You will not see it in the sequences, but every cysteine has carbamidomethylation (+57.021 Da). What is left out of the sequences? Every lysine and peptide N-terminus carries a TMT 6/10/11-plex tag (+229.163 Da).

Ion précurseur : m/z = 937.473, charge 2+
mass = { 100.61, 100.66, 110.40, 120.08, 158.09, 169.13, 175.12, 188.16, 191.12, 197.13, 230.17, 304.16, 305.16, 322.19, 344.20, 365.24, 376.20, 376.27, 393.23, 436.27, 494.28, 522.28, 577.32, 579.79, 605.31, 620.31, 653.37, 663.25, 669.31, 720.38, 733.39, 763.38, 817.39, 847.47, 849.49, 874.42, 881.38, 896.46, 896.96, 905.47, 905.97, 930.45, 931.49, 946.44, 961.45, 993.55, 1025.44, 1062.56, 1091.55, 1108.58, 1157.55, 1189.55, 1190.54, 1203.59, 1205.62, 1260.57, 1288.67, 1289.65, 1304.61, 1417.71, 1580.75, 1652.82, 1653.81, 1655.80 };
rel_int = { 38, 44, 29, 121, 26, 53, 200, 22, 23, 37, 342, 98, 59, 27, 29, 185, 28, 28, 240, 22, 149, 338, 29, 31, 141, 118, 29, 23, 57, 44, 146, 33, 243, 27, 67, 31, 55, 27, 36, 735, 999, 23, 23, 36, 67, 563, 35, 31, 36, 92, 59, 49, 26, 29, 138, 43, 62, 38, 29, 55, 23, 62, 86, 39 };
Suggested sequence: YEM[Oxidation]PN[Deamidated]GSPVFIAFR (confident, 99%)
Elemental formula: C84[13C]4H129N18[15N]O24S
Theoretical neutral mass: 1872.9283 Da
Intensity explained: 76%
Precursor neutral mass: 1872.931 Da
Order not shown by the fragments: G6-S7, P8-V9, F10-A12
Peaks accounted for:
- y1, 175.12
- y2, 322.19
- y5, 653.37
- y7, 849.49
- y9, 993.55
- y10, 1108.58
- y11, 1205.62
- b1, 393.23
- b2, 522.28
- b3, 669.31
- b5, 881.38
- b7, 1025.44
- y1-NH3, 158.09
- y2-NH3, 305.16
- y3-NH3, 376.20
- y10-NH3, 1091.55
- y13-CH4SO, 1417.71
- b3-CH4SO, 605.31
- b5-CH4SO, 817.39
- b6-CH4SO, 874.42
- b7-CH4SO, 961.45
- a1, 365.24
- a2, 494.28
- precursor-CH4SO++, 905.47
- int(PVF), 344.20
- imm(F), 120.08
- cleaved tag, 230.17
- precursor-CH4SO++ isotope, 905.97

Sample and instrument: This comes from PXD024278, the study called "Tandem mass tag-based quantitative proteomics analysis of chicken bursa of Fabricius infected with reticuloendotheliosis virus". The analysed material came from Gallus gallus. Sample conditions: strain: specific-pathogen-free chicken; material: bursa of Fabricius; fraction: 5. Proteins were digested with trypsin. The instrument in this experiment was Q Exactive Plus; ions were fragmented by HCD.